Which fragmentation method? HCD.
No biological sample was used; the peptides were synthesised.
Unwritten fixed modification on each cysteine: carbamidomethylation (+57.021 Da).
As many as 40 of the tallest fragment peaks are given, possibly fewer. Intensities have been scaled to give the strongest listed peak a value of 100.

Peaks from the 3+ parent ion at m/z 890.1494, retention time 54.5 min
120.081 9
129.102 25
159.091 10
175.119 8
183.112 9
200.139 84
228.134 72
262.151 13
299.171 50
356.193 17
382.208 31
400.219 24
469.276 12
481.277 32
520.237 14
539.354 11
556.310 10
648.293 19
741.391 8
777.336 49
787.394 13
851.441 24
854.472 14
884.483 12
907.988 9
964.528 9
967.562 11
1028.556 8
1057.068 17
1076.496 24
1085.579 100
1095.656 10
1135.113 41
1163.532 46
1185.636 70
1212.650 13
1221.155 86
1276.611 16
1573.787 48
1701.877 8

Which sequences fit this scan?
NLATVGGQIIKPSLISWLEQEESR
Match probability: 99%

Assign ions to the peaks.
Imm-W = 159.091, y1 = 175.119, a2 = 200.139, b2 = 228.134, y2 = 262.151, b3 = 299.171, internal GGQI = 356.193, b4-H2O = 382.208, b4 = 400.219, b5-H2O = 481.277, y4 = 520.237, b6 = 556.310, y5 = 648.293, b8 = 741.391, y6 = 777.336, y13^2+ = 787.394, y14^2+ = 851.441, b9 = 854.472, y15^2+ = 907.988, y16^2+ = 964.528, b10 = 967.562, y17^2+ = 1028.556, y18^2+ = 1057.068, y8 = 1076.496, y19^2+ = 1085.579, b11 = 1095.656, y20^2+ = 1135.113, y9 = 1163.532, y21^2+ = 1185.636, y22-NH3^2+ = 1212.650, y22^2+ = 1221.155, y10 = 1276.611, y13 = 1573.787, y14 = 1701.877

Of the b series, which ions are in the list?
b2, b3, b4, b6, b8, b9, b10 and b11.